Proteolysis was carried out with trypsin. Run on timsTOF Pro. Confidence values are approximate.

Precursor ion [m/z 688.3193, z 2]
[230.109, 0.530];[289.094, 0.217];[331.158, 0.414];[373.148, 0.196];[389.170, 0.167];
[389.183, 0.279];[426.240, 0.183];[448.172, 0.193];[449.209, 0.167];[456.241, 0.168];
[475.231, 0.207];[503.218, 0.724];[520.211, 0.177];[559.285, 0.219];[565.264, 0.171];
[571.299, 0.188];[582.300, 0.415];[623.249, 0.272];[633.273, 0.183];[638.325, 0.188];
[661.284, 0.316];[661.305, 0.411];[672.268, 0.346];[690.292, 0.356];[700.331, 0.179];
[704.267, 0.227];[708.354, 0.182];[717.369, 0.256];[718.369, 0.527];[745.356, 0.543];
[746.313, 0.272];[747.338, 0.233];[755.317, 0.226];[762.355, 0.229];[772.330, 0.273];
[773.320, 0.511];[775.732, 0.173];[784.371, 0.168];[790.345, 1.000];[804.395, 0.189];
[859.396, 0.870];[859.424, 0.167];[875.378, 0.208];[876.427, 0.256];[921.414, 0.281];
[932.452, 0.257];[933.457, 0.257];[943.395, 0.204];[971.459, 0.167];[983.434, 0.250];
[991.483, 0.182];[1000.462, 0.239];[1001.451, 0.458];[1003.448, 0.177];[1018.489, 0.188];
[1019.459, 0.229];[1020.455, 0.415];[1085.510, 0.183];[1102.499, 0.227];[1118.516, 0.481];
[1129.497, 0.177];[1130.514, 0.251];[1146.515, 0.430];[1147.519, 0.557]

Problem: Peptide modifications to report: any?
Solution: None to report.

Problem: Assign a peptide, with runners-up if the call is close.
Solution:
* LGWPQYNWTPN, 0.99

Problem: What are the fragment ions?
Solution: {"y2": 230.109, "y3": 331.158, "int PQYN": 503.218, "b5-NH3": 565.264, "b5": 582.300, "b6": 745.356, "int PQYNWT": 790.345, "b7": 859.396, "y8-H2O": 1001.451, "y8": 1019.459, "b9-NH3": 1129.497, "b9": 1146.515, "b9+i": 1147.519}